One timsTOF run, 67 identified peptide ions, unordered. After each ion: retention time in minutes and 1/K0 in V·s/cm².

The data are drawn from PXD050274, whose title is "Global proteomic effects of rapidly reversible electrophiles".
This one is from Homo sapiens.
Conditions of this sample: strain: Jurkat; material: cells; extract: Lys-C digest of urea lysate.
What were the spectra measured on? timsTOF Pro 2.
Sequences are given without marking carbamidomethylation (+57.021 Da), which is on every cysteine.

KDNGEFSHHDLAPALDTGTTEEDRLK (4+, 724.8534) RT 25.7 min; 1/K0 = 1.003
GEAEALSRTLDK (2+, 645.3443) RT 23.0 min; 1/K0 = 0.969
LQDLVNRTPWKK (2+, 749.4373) RT 24.8 min; 1/K0 = 1.040
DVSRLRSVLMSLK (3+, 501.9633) RT 36.3 min; 1/K0 = 0.792
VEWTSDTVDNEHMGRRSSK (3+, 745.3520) RT 20.4 min; 1/K0 = 0.912
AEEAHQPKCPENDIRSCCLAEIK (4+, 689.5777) RT 23.6 min; 1/K0 = 0.972
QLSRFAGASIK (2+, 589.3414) RT 22.5 min; 1/K0 = 0.931
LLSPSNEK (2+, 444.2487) RT 17.7 min; 1/K0 = 0.790
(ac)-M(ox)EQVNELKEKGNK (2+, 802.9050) RT 20.0 min; 1/K0 = 1.049
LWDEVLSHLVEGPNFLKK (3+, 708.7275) RT 45.5 min; 1/K0 = 0.975
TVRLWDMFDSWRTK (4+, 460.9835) RT 41.8 min; 1/K0 = 0.761
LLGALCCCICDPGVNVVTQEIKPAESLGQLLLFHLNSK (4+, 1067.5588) RT 53.4 min; 1/K0 = 1.201
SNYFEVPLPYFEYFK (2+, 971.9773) RT 51.4 min; 1/K0 = 1.171
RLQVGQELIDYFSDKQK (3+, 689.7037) RT 37.5 min; 1/K0 = 0.971
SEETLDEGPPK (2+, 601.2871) RT 20.0 min; 1/K0 = 0.897
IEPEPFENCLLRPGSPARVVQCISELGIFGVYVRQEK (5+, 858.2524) RT 49.4 min; 1/K0 = 1.087
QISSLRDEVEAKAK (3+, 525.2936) RT 22.4 min; 1/K0 = 0.821
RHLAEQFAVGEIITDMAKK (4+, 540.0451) RT 35.5 min; 1/K0 = 0.853
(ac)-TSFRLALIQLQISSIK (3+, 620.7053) RT 49.4 min; 1/K0 = 0.869
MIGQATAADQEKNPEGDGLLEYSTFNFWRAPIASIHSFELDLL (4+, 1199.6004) RT 56.0 min; 1/K0 = 1.092
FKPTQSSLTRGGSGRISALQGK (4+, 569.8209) RT 22.1 min; 1/K0 = 0.878
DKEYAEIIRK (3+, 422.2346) RT 20.7 min; 1/K0 = 0.739
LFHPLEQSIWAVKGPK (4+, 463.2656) RT 33.5 min; 1/K0 = 0.798
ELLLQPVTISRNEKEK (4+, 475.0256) RT 28.5 min; 1/K0 = 0.770
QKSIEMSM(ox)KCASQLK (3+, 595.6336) RT 23.4 min; 1/K0 = 0.869
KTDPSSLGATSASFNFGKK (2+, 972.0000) RT 26.7 min; 1/K0 = 1.256
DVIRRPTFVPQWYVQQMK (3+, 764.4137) RT 36.5 min; 1/K0 = 0.929
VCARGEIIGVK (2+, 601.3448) RT 21.8 min; 1/K0 = 0.957
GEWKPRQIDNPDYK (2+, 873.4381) RT 21.5 min; 1/K0 = 1.071
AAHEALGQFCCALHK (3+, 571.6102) RT 25.3 min; 1/K0 = 0.876
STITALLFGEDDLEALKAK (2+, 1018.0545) RT 45.2 min; 1/K0 = 1.265
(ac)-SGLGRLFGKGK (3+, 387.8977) RT 30.6 min; 1/K0 = 0.708
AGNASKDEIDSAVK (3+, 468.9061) RT 17.7 min; 1/K0 = 0.768
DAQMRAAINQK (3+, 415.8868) RT 17.3 min; 1/K0 = 0.726
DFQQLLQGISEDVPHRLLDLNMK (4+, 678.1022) RT 51.5 min; 1/K0 = 0.895
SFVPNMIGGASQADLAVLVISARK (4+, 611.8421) RT 45.7 min; 1/K0 = 0.907
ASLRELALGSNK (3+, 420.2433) RT 26.1 min; 1/K0 = 0.740
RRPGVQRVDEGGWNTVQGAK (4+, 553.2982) RT 20.3 min; 1/K0 = 0.842
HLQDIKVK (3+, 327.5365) RT 16.3 min; 1/K0 = 0.708
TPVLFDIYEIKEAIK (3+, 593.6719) RT 44.2 min; 1/K0 = 0.863
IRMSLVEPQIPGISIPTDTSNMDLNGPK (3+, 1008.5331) RT 42.9 min; 1/K0 = 1.007
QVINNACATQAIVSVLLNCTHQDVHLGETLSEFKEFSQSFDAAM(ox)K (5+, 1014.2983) RT 52.8 min; 1/K0 = 1.167
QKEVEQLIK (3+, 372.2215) RT 21.4 min; 1/K0 = 0.718
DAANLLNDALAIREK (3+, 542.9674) RT 38.5 min; 1/K0 = 0.805
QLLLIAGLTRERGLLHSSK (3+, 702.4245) RT 35.0 min; 1/K0 = 0.967
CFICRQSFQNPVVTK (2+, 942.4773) RT 28.8 min; 1/K0 = 1.154
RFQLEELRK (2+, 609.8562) RT 23.5 min; 1/K0 = 0.925
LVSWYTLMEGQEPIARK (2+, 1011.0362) RT 40.4 min; 1/K0 = 1.229
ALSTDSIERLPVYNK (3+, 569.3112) RT 30.7 min; 1/K0 = 0.804
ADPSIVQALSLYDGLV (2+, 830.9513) RT 55.7 min; 1/K0 = 1.073
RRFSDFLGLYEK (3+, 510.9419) RT 33.2 min; 1/K0 = 0.808
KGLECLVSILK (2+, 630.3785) RT 37.7 min; 1/K0 = 0.950
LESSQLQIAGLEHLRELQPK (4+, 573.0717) RT 36.0 min; 1/K0 = 0.847
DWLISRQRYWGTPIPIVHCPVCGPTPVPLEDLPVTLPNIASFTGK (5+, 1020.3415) RT 50.9 min; 1/K0 = 1.142
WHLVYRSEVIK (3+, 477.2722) RT 27.1 min; 1/K0 = 0.835
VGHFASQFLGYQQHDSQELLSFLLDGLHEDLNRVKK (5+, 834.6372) RT 48.5 min; 1/K0 = 1.005
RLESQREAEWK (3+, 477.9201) RT 16.6 min; 1/K0 = 0.780
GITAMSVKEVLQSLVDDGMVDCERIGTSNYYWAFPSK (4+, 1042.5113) RT 53.6 min; 1/K0 = 1.176
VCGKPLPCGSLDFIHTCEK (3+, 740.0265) RT 30.2 min; 1/K0 = 1.027
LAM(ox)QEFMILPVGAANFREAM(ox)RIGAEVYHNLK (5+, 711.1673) RT 46.0 min; 1/K0 = 0.937
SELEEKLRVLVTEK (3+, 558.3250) RT 33.3 min; 1/K0 = 0.845
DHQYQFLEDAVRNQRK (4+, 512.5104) RT 27.3 min; 1/K0 = 0.756
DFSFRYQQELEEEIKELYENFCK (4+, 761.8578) RT 52.6 min; 1/K0 = 0.941
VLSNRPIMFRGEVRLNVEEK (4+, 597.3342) RT 28.9 min; 1/K0 = 0.898
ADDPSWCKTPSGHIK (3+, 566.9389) RT 20.1 min; 1/K0 = 0.824
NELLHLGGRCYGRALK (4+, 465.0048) RT 24.5 min; 1/K0 = 0.788
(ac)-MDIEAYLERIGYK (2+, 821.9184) RT 49.5 min; 1/K0 = 1.098